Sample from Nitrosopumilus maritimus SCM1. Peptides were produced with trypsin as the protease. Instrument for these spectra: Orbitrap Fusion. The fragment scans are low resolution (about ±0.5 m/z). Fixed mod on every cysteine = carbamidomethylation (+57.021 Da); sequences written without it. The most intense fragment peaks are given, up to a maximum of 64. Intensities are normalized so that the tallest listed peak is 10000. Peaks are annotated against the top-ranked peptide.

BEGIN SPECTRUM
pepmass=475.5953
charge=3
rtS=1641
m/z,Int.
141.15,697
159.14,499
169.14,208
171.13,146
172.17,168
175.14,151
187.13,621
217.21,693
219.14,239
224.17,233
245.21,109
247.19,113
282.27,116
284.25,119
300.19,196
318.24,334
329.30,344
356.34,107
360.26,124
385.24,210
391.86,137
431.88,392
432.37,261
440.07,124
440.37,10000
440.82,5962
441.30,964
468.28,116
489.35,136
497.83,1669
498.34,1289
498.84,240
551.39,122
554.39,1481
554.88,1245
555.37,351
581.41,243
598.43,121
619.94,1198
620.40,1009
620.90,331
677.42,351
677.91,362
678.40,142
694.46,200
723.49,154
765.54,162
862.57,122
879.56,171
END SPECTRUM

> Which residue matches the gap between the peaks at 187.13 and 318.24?
The residue mass of methionine (M) is 131.04, which matches the gap of 131.11.

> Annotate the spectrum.
159.14 -> a2 | 169.14 -> b2-H2O | 187.13 -> b2 | 318.24 -> b3 | 329.30 -> y3 | 440.37 -> y8²⁺ | 497.83 -> y9²⁺ | 554.39 -> y10²⁺ | 581.41 -> y5-NH3 | 619.94 -> y11²⁺ | 677.42 -> y12²⁺

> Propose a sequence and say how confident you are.
* ADMIDPALLRPGR (confident)